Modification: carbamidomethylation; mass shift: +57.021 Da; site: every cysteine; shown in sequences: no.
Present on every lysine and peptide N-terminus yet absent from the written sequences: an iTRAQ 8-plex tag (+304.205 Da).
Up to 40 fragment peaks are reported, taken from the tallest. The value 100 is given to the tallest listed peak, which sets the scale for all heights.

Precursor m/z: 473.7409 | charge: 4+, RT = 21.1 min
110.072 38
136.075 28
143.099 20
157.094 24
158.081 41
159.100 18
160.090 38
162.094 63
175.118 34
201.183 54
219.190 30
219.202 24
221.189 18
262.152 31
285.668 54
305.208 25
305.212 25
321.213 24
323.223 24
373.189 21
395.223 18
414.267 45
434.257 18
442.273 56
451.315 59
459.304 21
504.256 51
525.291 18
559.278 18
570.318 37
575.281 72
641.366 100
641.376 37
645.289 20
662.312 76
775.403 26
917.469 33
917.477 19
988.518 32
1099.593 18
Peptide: HQAFEAELSANQSR
Chance of being right: 0.99
Alternative assignments: none found
Precursor error: -7.7 ppm; Protein: Spectrin alpha, non-erythrocytic 1 (SPTAN1, A0ABI8AFI9); Protein positions: 614-627; Taxon: Felis catus; Observed mass: 1890.934 Da
Marked peaks:
110.072 38 immonium H
136.075 28 unassigned
143.099 20 unassigned
157.094 24 unassigned
158.081 41 unassigned
159.100 18 unassigned
160.090 38 unassigned
162.094 63 unassigned
175.118 34 y1
201.183 54 unassigned
219.190 30 unassigned
219.202 24 unassigned
221.189 18 unassigned
262.152 31 y2
285.668 54 b2^2+
305.208 25 unassigned
305.212 25 cleaved tag
321.213 24 unassigned
323.223 24 unassigned
373.189 21 y3-NH3
395.223 18 unassigned
414.267 45 unassigned
434.257 18 unassigned
442.273 56 b1
451.315 59 unassigned
459.304 21 unassigned
504.256 51 y4
525.291 18 unassigned
559.278 18 b7^2+
570.318 37 unassigned
575.281 72 y5
641.366 100 b3
641.376 37 unassigned
645.289 20 y6-NH3
662.312 76 y6
775.403 26 y7
917.469 33 unassigned
917.477 19 b5
988.518 32 b6
1099.593 18 unassigned

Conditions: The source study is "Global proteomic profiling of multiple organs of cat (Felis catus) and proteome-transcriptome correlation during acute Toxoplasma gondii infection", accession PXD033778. Sample species: Felis catus. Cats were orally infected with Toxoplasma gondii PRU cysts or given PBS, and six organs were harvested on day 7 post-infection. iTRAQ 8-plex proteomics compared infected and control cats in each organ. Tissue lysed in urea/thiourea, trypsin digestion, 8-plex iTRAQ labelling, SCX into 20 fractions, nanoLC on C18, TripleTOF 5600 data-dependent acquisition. Conditions of this sample: time: 7 days post-infection. The sample was digested using trypsin. Data were collected on TripleTOF 5600.